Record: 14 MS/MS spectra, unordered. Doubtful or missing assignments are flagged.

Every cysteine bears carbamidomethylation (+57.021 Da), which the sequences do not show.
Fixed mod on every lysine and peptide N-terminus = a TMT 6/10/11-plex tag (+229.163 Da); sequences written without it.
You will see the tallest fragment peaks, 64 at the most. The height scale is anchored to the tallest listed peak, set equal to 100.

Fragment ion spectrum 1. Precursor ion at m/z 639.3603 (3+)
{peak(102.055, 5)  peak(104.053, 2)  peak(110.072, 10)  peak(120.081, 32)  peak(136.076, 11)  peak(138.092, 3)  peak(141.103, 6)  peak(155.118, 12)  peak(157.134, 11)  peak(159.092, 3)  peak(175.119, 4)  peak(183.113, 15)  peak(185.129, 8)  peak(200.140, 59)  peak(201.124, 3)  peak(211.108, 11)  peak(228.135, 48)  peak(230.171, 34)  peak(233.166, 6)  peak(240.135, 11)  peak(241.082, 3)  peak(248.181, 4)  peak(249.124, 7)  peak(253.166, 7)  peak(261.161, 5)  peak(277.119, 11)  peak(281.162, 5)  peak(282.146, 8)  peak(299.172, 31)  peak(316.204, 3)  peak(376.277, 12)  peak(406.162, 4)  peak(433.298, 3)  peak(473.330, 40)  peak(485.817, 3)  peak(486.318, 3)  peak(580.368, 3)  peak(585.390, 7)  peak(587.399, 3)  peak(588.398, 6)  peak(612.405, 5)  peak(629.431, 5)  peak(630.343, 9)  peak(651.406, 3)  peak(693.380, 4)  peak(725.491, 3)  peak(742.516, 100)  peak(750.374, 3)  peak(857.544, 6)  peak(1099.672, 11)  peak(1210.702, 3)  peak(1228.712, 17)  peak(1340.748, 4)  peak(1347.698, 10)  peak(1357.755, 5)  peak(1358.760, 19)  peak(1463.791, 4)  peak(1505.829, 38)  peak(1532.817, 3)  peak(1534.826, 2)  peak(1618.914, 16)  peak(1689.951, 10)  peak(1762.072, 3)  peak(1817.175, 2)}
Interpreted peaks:
376.28: y1 +K
473.33: y2 +P
629.43: y3 +R
612.41: y3-NH3
102.06: immonium E
104.05: immonium M
230.17: whole tag
Sequence: M[+15.9949]GSLPEAVDAARPK [doubtful, 25%]

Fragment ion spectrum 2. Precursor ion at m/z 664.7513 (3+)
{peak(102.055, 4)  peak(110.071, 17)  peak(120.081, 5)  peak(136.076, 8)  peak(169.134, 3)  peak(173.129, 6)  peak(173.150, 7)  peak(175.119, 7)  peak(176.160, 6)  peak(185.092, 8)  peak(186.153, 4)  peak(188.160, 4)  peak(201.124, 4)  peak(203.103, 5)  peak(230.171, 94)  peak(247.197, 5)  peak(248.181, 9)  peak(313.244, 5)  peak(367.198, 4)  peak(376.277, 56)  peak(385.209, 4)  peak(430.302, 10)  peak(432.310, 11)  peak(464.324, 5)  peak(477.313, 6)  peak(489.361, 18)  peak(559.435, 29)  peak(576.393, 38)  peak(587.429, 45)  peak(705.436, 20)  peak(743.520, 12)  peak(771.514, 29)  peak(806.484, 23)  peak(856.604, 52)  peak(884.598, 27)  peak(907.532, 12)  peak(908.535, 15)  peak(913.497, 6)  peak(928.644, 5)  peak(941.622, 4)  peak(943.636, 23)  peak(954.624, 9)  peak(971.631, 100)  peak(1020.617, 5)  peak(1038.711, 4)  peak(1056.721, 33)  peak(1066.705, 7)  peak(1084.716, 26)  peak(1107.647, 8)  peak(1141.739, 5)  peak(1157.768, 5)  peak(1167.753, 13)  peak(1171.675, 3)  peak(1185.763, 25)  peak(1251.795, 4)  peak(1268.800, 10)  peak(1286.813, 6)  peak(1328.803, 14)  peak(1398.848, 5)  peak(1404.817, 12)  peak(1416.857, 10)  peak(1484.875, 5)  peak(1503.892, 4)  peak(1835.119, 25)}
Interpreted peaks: no assignments
Sequence: no peptide assigned

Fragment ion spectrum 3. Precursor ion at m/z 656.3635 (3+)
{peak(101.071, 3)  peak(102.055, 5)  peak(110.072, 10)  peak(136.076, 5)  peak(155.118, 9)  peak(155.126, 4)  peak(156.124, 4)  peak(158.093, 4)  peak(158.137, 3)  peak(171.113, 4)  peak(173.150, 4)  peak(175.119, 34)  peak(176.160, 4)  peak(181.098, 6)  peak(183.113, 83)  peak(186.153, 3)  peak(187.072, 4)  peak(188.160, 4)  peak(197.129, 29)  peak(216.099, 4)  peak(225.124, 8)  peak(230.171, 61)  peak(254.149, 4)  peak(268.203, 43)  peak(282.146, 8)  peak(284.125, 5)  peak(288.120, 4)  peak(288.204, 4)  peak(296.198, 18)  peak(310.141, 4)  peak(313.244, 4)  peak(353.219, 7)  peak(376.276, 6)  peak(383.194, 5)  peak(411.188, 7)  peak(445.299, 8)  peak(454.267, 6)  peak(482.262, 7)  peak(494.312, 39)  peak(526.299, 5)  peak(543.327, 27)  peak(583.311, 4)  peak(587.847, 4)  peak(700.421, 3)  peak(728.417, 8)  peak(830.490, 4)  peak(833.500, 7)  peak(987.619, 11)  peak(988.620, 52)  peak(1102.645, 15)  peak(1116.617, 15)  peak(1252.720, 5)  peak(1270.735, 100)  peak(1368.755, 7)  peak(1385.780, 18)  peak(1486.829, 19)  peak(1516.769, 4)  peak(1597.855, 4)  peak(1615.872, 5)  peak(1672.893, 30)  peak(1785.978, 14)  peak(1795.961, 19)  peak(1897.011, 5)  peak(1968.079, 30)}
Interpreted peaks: no assignments
Sequence: unidentified

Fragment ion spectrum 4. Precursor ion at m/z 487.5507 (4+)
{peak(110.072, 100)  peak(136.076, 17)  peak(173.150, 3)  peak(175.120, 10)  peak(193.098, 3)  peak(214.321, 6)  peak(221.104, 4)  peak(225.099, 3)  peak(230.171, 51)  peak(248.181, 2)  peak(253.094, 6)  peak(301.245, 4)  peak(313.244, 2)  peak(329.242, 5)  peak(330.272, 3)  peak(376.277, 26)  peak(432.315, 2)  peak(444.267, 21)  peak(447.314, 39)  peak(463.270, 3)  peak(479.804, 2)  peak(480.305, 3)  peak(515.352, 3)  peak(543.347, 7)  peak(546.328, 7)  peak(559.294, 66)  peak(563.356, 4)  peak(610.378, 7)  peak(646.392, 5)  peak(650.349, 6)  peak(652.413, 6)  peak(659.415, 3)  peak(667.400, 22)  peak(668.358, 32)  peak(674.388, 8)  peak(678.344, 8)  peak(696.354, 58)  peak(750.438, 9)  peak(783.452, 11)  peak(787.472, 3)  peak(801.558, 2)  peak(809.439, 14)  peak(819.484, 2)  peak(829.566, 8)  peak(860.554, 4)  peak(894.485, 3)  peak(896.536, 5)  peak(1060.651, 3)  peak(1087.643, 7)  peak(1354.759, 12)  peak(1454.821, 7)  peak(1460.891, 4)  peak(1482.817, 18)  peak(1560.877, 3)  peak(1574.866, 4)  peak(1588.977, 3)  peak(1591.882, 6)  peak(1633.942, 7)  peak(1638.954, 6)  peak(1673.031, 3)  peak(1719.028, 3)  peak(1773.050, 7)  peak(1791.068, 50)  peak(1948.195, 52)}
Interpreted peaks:
175.12: y1 +R
860.55: y5
1588.98: y9
479.80: b4 2+
1087.64: b5 +E
801.56: a3
230.17: whole tag
480.31: b4 2+ iso1
Sequence: EKIEELNKTR [tentative, 60%]

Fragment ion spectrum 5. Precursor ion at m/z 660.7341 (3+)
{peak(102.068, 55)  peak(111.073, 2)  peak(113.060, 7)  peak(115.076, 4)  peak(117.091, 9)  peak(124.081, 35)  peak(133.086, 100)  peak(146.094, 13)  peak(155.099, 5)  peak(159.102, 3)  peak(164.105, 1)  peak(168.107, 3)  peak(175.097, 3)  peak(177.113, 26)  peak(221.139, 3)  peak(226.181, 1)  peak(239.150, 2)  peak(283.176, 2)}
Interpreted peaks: no assignments
Sequence: none found

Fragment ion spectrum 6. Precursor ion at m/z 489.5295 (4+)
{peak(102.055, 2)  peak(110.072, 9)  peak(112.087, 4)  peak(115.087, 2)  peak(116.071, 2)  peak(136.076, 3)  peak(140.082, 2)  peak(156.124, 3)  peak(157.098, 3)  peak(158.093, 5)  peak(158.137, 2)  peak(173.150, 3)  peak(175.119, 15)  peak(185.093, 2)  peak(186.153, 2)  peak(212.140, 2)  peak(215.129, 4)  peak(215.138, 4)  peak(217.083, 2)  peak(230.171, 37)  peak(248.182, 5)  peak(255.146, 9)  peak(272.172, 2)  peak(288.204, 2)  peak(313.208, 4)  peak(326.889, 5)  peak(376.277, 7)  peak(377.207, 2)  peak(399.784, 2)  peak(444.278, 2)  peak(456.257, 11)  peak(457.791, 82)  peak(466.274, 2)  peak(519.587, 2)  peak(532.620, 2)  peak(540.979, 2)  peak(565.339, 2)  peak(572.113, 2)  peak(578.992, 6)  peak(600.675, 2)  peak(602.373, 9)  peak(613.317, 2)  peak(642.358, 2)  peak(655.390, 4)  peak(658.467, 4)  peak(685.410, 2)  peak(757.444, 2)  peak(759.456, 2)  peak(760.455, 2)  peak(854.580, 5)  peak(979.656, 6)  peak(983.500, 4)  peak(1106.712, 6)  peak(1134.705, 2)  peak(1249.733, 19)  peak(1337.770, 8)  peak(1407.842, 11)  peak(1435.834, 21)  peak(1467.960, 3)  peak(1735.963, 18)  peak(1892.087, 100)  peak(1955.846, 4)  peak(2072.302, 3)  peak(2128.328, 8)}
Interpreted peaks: no assignments
Sequence: unidentified

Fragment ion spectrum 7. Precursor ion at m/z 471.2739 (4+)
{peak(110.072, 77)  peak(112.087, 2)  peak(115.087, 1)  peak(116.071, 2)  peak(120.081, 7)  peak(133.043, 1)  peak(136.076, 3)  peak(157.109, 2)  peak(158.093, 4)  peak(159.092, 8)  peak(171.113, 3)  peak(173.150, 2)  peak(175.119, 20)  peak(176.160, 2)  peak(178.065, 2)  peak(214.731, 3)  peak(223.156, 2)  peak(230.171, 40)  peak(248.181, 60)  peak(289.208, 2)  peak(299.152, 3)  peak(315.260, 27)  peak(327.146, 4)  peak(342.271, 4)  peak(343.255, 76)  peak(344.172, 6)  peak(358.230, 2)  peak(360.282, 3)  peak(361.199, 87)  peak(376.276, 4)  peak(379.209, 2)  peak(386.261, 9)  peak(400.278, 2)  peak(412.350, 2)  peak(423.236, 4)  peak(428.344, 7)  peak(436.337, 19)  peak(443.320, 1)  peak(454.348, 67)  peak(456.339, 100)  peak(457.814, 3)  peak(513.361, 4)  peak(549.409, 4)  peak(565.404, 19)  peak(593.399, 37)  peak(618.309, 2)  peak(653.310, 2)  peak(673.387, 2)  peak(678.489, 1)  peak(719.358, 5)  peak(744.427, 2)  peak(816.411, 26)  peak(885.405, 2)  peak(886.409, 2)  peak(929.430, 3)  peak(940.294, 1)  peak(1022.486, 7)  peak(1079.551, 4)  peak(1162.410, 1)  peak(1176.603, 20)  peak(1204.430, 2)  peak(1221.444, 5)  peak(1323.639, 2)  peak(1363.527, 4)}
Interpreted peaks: no assignments
Sequence: unknown

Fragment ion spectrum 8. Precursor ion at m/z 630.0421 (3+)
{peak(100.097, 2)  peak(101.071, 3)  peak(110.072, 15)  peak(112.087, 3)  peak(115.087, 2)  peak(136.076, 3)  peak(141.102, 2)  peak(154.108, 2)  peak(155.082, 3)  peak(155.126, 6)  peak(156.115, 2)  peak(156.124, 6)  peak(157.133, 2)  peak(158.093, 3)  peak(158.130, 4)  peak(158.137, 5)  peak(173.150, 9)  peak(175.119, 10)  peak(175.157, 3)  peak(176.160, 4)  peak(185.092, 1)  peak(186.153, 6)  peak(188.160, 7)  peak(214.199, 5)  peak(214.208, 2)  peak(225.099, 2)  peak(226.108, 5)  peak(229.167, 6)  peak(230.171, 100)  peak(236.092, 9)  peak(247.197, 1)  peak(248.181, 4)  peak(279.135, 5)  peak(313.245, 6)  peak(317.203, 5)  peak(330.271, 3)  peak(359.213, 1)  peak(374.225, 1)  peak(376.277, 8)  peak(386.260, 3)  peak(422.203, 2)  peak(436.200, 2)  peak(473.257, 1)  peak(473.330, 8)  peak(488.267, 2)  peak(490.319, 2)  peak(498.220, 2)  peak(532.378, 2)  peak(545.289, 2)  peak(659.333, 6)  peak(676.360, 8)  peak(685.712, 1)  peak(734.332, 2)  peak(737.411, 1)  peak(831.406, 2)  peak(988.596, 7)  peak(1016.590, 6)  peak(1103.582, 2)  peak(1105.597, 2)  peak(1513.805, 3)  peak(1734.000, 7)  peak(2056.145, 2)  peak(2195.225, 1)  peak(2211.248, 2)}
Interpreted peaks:
376.28: y1 +K
473.33: y2 +P
359.21: b1 +E
473.26: b2 +N
831.41: b5 +QTE
101.07: immonium Q
230.17: whole tag
Sequence: ENQTEINKPK [leaning, 70%]

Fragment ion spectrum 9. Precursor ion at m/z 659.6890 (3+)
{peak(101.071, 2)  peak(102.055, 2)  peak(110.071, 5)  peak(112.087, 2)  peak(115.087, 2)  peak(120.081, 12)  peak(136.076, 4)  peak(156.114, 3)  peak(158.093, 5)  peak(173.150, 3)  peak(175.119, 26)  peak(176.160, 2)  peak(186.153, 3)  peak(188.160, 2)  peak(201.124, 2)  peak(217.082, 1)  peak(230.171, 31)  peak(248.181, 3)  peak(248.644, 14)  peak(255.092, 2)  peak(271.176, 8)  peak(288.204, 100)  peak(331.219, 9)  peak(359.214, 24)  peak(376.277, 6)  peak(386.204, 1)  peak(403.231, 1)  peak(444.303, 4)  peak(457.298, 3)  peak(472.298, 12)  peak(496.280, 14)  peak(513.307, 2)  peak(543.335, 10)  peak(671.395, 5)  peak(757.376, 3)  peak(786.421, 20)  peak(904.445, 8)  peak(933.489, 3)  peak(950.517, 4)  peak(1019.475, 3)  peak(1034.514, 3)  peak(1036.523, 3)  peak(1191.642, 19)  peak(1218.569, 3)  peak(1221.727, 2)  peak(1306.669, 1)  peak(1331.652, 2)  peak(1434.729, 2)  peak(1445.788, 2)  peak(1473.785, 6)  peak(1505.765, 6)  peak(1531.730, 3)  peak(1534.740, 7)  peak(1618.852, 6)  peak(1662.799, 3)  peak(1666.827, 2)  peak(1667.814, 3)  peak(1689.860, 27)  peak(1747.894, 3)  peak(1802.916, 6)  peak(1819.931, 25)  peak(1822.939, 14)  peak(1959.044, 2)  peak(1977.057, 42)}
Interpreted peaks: no assignments
Sequence: unassigned

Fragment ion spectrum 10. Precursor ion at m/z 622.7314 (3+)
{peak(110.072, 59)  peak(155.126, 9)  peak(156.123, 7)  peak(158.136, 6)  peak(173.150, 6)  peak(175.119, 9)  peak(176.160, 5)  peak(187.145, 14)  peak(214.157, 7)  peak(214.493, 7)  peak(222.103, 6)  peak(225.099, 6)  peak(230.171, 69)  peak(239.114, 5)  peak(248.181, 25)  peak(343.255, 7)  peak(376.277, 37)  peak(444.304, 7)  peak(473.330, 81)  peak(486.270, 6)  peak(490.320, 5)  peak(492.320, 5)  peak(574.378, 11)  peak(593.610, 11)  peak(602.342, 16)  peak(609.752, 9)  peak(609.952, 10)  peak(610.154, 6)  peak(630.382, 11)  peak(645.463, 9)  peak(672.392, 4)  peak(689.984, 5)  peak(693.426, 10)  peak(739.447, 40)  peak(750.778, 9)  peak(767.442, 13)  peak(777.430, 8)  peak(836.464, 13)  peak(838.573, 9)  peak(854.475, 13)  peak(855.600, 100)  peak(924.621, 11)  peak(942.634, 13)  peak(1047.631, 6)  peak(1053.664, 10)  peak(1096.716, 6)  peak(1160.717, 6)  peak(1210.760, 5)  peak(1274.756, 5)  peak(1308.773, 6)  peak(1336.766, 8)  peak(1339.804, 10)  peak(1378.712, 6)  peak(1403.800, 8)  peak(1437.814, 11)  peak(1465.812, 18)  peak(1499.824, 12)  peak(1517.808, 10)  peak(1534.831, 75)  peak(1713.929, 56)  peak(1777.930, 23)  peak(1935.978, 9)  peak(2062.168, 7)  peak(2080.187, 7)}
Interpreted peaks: no assignments
Sequence: no confident match

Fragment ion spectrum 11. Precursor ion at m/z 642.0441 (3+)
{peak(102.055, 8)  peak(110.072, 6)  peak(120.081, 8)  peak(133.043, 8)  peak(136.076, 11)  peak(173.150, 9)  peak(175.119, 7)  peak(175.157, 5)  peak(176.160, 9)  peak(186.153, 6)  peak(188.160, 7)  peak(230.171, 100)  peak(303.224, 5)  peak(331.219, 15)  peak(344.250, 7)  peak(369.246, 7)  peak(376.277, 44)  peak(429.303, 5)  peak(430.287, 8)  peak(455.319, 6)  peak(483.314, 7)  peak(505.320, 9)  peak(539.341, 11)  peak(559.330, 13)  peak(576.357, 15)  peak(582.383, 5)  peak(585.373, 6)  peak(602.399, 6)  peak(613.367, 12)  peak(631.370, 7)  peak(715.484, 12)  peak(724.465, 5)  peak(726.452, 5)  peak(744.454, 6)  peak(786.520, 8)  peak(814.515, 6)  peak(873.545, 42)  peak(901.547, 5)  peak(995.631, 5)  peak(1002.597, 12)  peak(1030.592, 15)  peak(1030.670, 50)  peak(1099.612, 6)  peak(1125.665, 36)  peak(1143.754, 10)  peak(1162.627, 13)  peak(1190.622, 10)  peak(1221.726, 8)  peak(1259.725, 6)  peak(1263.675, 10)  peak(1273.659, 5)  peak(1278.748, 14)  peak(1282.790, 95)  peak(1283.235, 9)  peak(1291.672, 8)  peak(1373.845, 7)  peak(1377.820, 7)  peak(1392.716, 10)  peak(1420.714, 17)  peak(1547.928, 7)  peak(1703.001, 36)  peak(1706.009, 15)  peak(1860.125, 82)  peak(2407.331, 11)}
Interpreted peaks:
376.28: y1 +K
995.63: y4 +FKD
1221.73: y6 +PE
1278.75: y7 +G
1377.82: y8 +V
1547.93: y10 +GI
631.37: y7-NH3 2+
483.31: b3-CH4SO
582.38: b4-CH4SO
102.06: immonium E
120.08: immonium F
230.17: whole tag
Sequence: M[+15.9949]GIVGPEFKDK [leaning, 75%]

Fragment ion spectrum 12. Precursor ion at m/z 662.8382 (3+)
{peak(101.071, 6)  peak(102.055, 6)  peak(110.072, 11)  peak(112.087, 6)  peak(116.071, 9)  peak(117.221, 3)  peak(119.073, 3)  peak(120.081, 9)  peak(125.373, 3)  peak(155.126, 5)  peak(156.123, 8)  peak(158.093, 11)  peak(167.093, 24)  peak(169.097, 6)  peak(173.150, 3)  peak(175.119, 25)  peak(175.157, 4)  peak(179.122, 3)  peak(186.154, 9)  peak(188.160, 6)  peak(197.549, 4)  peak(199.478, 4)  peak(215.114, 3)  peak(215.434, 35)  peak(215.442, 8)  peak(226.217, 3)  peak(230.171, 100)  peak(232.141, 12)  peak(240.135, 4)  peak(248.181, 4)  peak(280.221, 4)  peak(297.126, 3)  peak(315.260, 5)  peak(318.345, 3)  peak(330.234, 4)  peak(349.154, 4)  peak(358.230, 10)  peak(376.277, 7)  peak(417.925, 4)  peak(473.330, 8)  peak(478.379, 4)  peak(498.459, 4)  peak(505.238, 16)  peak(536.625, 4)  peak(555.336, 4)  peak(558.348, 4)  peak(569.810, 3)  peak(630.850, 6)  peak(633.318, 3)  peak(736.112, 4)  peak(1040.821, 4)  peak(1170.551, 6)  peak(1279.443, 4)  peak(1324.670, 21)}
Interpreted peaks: no assignments
Sequence: unassigned

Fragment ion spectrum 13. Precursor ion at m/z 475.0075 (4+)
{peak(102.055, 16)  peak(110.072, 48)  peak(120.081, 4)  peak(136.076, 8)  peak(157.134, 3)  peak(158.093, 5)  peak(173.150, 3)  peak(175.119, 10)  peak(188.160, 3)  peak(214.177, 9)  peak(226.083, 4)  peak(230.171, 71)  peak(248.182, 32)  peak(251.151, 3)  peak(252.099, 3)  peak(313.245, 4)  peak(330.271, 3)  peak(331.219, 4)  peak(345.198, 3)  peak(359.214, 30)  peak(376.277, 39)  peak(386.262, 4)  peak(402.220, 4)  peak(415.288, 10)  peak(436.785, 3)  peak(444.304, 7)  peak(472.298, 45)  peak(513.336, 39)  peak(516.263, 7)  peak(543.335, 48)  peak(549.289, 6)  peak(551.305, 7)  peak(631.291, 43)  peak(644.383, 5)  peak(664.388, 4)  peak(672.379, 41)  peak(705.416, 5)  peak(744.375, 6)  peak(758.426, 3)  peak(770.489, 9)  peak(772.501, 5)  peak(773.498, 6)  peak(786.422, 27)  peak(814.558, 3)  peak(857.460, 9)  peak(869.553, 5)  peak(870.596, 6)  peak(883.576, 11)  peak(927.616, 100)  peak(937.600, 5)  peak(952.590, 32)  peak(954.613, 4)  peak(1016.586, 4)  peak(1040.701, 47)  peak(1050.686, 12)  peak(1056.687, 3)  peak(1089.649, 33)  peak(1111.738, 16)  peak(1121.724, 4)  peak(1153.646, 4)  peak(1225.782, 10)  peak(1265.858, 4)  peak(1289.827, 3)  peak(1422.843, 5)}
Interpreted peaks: no assignments
Sequence: no reliable match

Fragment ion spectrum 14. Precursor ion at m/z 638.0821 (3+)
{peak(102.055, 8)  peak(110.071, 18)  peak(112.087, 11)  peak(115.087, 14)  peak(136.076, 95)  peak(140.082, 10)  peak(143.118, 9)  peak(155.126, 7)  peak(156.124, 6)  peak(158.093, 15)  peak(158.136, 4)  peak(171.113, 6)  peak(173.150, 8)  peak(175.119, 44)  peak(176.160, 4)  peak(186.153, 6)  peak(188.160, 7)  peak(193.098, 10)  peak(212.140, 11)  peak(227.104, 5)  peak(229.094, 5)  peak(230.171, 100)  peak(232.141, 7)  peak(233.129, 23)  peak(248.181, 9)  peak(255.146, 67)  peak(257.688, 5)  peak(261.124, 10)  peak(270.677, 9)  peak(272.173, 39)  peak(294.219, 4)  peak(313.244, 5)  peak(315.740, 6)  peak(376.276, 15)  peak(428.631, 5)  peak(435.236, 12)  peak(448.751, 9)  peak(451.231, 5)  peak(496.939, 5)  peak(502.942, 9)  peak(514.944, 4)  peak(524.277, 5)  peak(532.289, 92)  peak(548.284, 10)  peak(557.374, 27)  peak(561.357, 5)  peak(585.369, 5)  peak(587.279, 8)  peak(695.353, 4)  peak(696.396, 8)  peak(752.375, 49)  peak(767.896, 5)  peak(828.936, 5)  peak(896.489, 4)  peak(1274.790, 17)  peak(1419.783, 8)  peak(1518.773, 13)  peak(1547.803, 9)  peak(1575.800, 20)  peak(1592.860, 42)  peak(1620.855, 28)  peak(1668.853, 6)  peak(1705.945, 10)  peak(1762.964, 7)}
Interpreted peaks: no assignments
Sequence: no peptide assigned

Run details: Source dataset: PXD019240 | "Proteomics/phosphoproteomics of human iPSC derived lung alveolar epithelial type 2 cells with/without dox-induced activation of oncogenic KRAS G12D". The sample was prepared from Homo sapiens. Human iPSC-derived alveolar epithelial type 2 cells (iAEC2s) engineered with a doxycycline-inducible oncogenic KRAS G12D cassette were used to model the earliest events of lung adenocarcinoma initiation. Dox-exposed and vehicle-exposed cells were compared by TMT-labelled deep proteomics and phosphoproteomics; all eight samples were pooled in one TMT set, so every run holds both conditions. Peptides were produced with trypsin as the protease. The instrument was Q Exactive HF-X. Note that fragments of known charge are reported as if singly charged.